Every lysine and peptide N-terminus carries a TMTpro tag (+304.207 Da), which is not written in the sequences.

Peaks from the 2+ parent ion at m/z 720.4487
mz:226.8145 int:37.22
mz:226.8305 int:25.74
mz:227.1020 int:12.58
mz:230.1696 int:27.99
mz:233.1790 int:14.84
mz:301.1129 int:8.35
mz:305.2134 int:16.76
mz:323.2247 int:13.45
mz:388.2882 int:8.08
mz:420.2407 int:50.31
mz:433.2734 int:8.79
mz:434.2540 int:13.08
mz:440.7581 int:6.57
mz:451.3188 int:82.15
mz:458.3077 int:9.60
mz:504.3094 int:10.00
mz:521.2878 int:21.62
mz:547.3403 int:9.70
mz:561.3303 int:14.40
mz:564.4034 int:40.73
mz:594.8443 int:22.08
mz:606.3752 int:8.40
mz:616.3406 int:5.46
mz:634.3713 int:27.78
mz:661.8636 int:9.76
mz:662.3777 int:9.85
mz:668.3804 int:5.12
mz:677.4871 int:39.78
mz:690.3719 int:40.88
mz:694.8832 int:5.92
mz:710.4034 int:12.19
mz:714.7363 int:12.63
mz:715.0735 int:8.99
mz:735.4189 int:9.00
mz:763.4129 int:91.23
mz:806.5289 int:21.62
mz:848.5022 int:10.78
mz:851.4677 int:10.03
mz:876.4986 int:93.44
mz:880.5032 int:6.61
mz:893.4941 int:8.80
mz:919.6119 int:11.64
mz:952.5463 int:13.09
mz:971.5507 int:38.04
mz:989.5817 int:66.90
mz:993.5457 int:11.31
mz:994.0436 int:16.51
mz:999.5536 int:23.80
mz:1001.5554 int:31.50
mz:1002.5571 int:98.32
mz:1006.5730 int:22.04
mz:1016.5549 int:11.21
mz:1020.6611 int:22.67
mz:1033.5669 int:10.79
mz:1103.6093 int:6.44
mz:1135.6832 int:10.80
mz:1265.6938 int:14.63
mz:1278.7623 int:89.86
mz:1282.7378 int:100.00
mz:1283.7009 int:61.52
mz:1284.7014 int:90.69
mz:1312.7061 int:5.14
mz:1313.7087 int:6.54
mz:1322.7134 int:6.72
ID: DTIEILK
Confidence: 65%
Other possibilities: DTLELIK (35%)
The I/L forms fit the peaks equally well.
Measured neutral mass: 1438.883 Da
Marked peaks (top candidate):
* 305.2134 = tag ion
* 420.2407 = b1
* 451.3188 = y1
* 521.2878 = b2
* 564.4034 = y2
* 606.3752 = a3
* 634.3713 = b3
* 677.4871 = y3
* 735.4189 = a4
* 763.4129 = b4
* 806.5289 = y4
* 848.5022 = a5
* 876.4986 = b5
* 919.6119 = y5
* 989.5817 = b6
* 1020.6611 = y6

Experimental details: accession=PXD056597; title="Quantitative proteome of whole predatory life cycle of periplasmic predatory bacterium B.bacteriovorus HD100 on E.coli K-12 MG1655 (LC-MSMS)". The sample was sourced from Bdellovibrio bacteriovorus HD100. The sample: strain: HD100 and K-12 MG1655; material: cell pellet; genotype: wild type; medium: Ca/HEPES buffer. Digested with trypsin. The spectra were recorded on Orbitrap Fusion Lumos.